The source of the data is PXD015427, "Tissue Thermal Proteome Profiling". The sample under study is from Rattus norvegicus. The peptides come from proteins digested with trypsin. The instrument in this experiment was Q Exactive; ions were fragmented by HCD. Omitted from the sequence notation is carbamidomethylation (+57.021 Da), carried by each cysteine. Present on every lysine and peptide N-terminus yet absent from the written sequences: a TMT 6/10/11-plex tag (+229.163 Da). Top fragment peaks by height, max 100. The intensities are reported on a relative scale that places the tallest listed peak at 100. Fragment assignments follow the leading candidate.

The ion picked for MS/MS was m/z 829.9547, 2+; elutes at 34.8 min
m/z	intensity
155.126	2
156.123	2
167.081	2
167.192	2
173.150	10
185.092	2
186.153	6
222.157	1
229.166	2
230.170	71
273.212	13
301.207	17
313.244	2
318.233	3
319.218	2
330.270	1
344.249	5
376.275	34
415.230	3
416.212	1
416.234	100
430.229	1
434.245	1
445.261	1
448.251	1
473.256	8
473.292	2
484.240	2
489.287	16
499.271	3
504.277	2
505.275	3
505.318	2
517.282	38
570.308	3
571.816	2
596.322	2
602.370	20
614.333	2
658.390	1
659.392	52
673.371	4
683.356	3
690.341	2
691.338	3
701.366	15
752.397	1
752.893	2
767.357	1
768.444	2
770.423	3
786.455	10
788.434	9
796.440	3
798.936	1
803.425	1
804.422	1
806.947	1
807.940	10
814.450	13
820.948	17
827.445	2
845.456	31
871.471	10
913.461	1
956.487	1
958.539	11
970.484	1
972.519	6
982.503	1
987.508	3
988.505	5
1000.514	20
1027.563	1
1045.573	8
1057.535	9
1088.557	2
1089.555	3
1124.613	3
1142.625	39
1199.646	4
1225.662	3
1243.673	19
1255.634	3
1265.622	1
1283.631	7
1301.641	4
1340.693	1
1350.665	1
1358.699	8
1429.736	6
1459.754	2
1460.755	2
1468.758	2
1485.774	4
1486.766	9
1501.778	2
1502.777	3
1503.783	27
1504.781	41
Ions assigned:
- 167.081: int PS-H2O
- 185.092: int PS
- 230.170: tag ion
- 273.212: a_1
- 301.207: b_1
- 376.275: y_1
- 416.234: b_2
- 484.240: int PSLGE
- 489.287: a_3
- 499.271: b_3-H2O
- 505.318: y_2
- 517.282: b_3
- 571.816: y_9++
- 596.322: b_4-H2O
- 602.370: y_3
- 614.333: b_4
- 659.392: y_4
- 673.371: a_5
- 683.356: b_5-H2O
- 701.366: b_5
- 770.423: y_5-H2O
- 786.455: a_6
- 788.434: y_5
- 796.440: b_6-H2O
- 814.450: b_6
- 820.948: precursor-H2O++
- 827.445: y_6-H2O
- 845.456: y_6
- 871.471: b_7
- 958.539: y_7
- 972.519: a_8
- 982.503: b_8-H2O
- 1000.514: b_8
- 1027.563: y_8-H2O
- 1045.573: y_8
- 1057.535: b_9
- 1124.613: y_9-H2O
- 1142.625: y_9
- 1225.662: y_10-H2O
- 1243.673: y_10
- 1255.634: a_11
- 1265.622: b_11-H2O
- 1283.631: b_11
- 1340.693: y_11-H2O
- 1358.699: y_11
Assignment: ADTPSLGEGPEK (confidence 0.99)
Modifications: only the fixed ones | Monoisotopic mass: 1657.8929 Da | Share of listed intensity explained: 75% | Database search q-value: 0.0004 | Taxon: Rattus norvegicus | Order not shown by the fragments: none